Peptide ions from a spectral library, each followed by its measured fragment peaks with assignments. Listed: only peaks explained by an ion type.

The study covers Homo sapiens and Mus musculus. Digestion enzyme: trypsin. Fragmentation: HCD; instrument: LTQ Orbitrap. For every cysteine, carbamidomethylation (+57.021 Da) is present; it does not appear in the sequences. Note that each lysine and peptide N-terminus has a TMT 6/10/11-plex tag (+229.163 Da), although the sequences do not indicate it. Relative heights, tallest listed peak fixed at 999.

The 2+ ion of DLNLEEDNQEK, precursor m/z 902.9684
200.1386=29 [int. LN-28]
228.1335=76 [int. LN]
230.1694=999 [whole tag]
345.1966=861 [b1]
376.2752=368 [y1]
430.2857=197 [a2]
458.2807=252 [b2]
487.3068=31 [y2-18]
505.3177=159 [y2]
544.3275=193 [a3]
572.3231=607 [b3]
616.3487=62 [y3-17]
633.3754=77 [y3]
657.4122=148 [a4]
685.4062=174 [b4]
730.3932=54 [y4-17]
747.4178=170 [y4]
786.4528=74 [a5]
814.4487=170 [b5]
862.4439=55 [y5]
943.4921=49 [b6]
974.4691=32 [y6-17]
991.4855=60 [y6]
1041.4989=32 [b7-17]
1058.5172=112 [b7]
1120.5276=45 [y7]
1172.5670=34 [b8]
Posterior probability: 99%

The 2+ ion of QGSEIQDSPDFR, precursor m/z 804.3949
112.0868=46 [Imm-R-17]
120.0807=72 [Imm-F]
158.0921=85 [y1-17]
175.1186=282 [y1]
185.0917=35 [int. SP]
213.0866=83 [int. PD]
230.1698=473 [whole tag]
244.0923=30 [int. QD]
256.0922=24 [int. GSE-18]
274.1025=26 [int. GSE]
300.1185=38 [int. DSP]
305.1602=115 [y2-17]
322.1868=999 [y2]
330.2334=85 [a1]
358.2281=125 [b1]
415.2498=44 [b2]
420.1865=44 [y3-17]
474.2860=35 [a3]
502.2811=63 [b3]
517.2388=55 [y4-17]
534.2653=31 [y4]
603.3281=98 [a4]
621.2970=280 [y5]
631.3232=325 [b4]
716.4121=43 [a5]
744.4059=114 [b5]
872.4634=38 [b6]
970.4623=25 [b7-17]
987.4898=180 [b7]
1046.5267=25 [a8]
1074.5223=34 [b8]
1250.5571=39 [y11]
1286.5988=40 [b10]
Posterior probability: 99%

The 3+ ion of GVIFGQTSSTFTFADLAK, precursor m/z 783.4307
120.0806=590 [Imm-F]
171.0760=125 [int. TS-18]
186.0870=78 [int. GQ]
189.0866=55 [int. TS]
221.1279=223 [int. TF-28]
230.1697=623 [whole tag]
231.1123=108 [int. TF-18]
249.1228=179 [int. TF]
287.1910=66 [b1]
333.1557=57 [int. FGQ]
334.1393=67 [int. FAD]
358.2646=122 [a2]
376.2752=999 [y1]
386.2596=363 [b2]
447.3122=809 [y2]
471.3484=78 [a3]
499.3434=794 [b3]
560.3957=454 [y3]
618.4164=59 [a4]
646.4109=596 [b4]
675.4221=430 [y4]
703.4321=349 [b5]
746.4592=386 [y5]
803.4955=145 [a6]
831.4904=544 [b6]
893.5264=180 [y6]
914.5258=68 [b7-18]
932.5374=198 [b7]
994.5745=141 [y7]
1001.5589=66 [b8-18]
1019.5696=172 [b8]
1088.5890=106 [b9-18]
1106.6003=96 [b9]
1189.6376=141 [b10-18]
Posterior probability: 99%

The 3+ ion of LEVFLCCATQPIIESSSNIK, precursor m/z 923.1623
120.0805=122 [Imm-F]
133.0427=228 [Imm-C(cam)]
183.1487=345 [int. PI-28]
211.1435=361 [int. PI]
230.1696=532 [whole tag]
232.0745=43 [int. CA]
243.1329=50 [int. IE]
315.2587=62 [a1]
321.0674=55 [int. CC]
339.2018=49 [int. QPI]
343.2533=155 [b1]
376.2749=543 [y1]
444.3008=70 [a2]
472.2959=386 [b2]
489.3587=156 [y2]
543.3699=79 [a3]
571.3636=537 [b3]
603.4009=105 [y3]
690.4339=245 [y4]
718.4313=999 [b4]
777.4645=99 [y5]
803.5217=56 [a5]
831.5155=540 [b5]
864.4961=208 [y6]
963.5499=93 [a6]
975.5266=67 [y7-18]
991.5457=244 [b6]
993.5381=251 [y7]
1106.6219=174 [y8]
1123.5764=55 [a7]
1124.5819=57 [a7 M+1]
1151.5757=99 [b7]
1219.7017=46 [y9]
1222.6132=79 [b8]
1299.7382=44 [y10-17]
1305.6454=74 [b9-18]
1316.7571=158 [y10]
1323.6654=49 [b9]
Posterior probability: 99%

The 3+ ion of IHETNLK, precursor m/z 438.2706
110.0713=445 [Imm-H]
216.0976=32 [int. TN]
230.1701=873 [whole tag]
240.6600=374 [b2^2]
249.0980=27 [int. HE-18]
267.1085=48 [int. HE]
305.1814=195 [b3^2]
315.2593=433 [a1]
343.2542=999 [b1]
346.6999=163 [b4-18^2]
355.7051=71 [b4^2]
359.2491=27 [y1-17]
376.2757=787 [y1]
403.7212=31 [b5-18^2]
404.2141=28 [b5-17^2]
412.7264=20 [b5^2]
452.3181=199 [a2]
471.3492=40 [y2-18]
480.3130=776 [b2]
489.3596=314 [y2]
581.3605=42 [a3]
586.3759=99 [y3-17]
603.4023=187 [y3]
609.3552=105 [b3]
687.4231=34 [y4-17]
692.3925=20 [b4-18]
704.4496=78 [y4]
824.4452=28 [b5]
Posterior probability: 99%

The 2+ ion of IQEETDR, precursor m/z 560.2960
112.0869=70 [Imm-R-17]
158.0922=201 [y1-17]
175.1187=999 [y1]
230.1700=534 [whole tag]
273.1189=78 [y2-17]
290.1456=35 [y2]
315.2593=127 [a1]
343.2545=163 [b1]
374.1665=47 [y3-17]
391.1932=126 [y3]
471.3131=179 [b2]
520.2356=94 [y4]
551.2934=38 [p-18^2]
572.3604=83 [a3]
600.3553=207 [b3]
649.2777=41 [y5]
701.4030=80 [a4]
729.3972=190 [b4]
759.3252=39 [y6-18]
760.3093=48 [y6-17]
777.3354=115 [y6]
830.4448=43 [b5]
945.4707=143 [b6]
Posterior probability: 99%